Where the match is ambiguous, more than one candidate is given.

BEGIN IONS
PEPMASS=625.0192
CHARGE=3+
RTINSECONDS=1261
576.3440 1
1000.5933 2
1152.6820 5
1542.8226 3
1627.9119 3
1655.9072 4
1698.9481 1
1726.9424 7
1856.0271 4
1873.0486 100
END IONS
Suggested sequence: RMKEAKEKRQEQIAK
Match probability: 90%
Modified residues: none
Elemental formula: C78H141N27O24S
Mass error: -0.3 ppm
Share of listed intensity explained: 92%
Bonds covered: 4 of 14
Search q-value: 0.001
Protein's organism: Homo sapiens
Neutral mass: 1872.036 Da
Order not fixed by the main ion series: R1-E7, K8-Q12
Explained peaks: y(8) 1000.5933 | b(12) 1542.8226 | b(13) 1655.9072 | b(14) 1726.9424 | y(14)-H2O 1698.9481 | a(13) 1627.9119 | prec 1873.0486

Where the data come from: Taxon: Homo sapiens. The sample: strain: ECN90 beta-cell line; material: pancreatic beta cells; treatment: interferon-alpha; fraction: odd HPLC fractions pool. Digestion protocol: none (no protease). Instrument used: Q Exactive HF.